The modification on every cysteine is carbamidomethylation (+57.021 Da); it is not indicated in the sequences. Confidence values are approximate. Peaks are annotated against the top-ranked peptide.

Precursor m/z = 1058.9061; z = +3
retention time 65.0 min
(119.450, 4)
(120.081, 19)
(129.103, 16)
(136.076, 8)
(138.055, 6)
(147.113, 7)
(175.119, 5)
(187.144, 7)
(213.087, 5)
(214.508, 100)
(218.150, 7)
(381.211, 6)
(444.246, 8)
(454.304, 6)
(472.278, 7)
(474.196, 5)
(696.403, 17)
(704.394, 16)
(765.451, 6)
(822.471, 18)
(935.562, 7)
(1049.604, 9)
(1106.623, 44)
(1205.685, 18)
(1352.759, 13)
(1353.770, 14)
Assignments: imm(F) 120.081 | y1-H2O 129.103 | imm(Y) 136.076 | y1 147.113 | y2 218.150 | y3 381.211 | y7 765.451 | y8 822.471 | y9 935.562 | y11 1049.604 | y12 1106.623 | y13 1205.685 | y14 1352.759 | y14 M+1 1353.770
Match: YSTSGSSGLTTGKIAGAGLLFVGGGIGGTILYAK
Confidence in the match: probable
Elemental formula: C143H232N36O45
Monoisotopic mass: 3173.6972 Da
Backbone bonds with an ion: 10 of 33
Species: Homo sapiens
Measured neutral mass: 3173.696 Da

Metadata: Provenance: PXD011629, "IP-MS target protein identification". Sample conditions: material: SDS-PAGE gel band of immunoprecipitate; treatment: immunoprecipitation with monoclonal antibody; extract: antibody pull-down, in-gel digest. Enzyme used for proteolysis: trypsin. Acquired with HCD fragmentation.